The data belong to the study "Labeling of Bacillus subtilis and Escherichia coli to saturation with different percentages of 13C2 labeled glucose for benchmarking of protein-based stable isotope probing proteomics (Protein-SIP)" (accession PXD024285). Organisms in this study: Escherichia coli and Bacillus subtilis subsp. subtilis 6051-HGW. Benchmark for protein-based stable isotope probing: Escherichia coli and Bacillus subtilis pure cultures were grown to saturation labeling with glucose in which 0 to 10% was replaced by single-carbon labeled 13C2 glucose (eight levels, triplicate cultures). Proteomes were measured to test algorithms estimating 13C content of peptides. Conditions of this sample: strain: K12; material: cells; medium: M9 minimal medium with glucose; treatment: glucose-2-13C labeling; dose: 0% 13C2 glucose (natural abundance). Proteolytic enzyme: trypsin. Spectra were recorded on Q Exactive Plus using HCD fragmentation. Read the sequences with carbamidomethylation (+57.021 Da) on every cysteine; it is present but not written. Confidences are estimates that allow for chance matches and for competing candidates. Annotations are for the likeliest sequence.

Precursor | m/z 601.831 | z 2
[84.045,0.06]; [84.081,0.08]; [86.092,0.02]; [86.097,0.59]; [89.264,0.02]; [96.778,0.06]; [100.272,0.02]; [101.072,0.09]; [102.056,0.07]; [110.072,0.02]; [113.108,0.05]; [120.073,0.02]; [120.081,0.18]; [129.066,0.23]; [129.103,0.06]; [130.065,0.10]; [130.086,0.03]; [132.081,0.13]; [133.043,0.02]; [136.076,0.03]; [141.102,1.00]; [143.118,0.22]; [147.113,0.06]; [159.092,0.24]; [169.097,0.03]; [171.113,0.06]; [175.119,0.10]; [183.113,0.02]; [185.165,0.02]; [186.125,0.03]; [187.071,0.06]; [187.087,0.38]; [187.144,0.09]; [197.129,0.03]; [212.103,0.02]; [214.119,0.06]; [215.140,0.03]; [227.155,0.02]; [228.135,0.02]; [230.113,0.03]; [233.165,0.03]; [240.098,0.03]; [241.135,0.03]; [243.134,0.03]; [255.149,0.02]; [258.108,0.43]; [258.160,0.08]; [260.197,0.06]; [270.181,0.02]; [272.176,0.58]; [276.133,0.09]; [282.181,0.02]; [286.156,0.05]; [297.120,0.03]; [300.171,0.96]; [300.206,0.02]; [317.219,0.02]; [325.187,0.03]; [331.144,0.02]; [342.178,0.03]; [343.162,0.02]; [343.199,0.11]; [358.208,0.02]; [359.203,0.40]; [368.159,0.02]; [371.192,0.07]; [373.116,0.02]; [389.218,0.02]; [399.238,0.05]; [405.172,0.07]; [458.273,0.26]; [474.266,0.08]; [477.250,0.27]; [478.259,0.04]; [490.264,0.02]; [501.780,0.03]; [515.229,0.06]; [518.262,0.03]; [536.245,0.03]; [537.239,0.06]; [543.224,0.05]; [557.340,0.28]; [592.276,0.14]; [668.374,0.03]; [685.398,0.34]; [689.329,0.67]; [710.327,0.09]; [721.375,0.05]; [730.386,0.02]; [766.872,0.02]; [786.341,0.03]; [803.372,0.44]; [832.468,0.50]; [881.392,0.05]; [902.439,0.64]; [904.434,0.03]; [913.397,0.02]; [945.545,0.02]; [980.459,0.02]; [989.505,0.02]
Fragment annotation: 175.119 = y1; 359.203 = y3; 458.273 = y4; 557.340 = y5; 685.398 = y6; 832.468 = y7; 945.545 = y8; 129.066 = b2; 258.108 = b3; 371.192 = b4; 518.262 = b5; 342.178 = y3-NH3; 668.374 = y6-NH3; 240.098 = b3-H2O; 101.072 = a2; 230.113 = a3; 343.199 = a4; 490.264 = a5; 389.218 = int(IFQ); 84.045 = imm. E-H2O; 86.097 = imm. L/I; 102.056 = imm. E; 120.081 = imm. F
Hits: {"AGEIFQVVPSR": "99%"}
Calculated monoisotopic mass: 1201.6455 Da
Share of listed intensity explained: 32%
Backbone bonds with an ion: 8 of 10
Taxon: Escherichia coli
Neutral mass: 1201.647 Da
Probable co-eluting peptide: LWVNPDCGLK (2+), giving 147.113 = y1; 260.197 = y2; 300.171 = b2; 317.219 = y3; 399.238 = b3; 477.250 = y4; 592.276 = y5; 689.329 = y6; 803.372 = y7; 902.439 = y8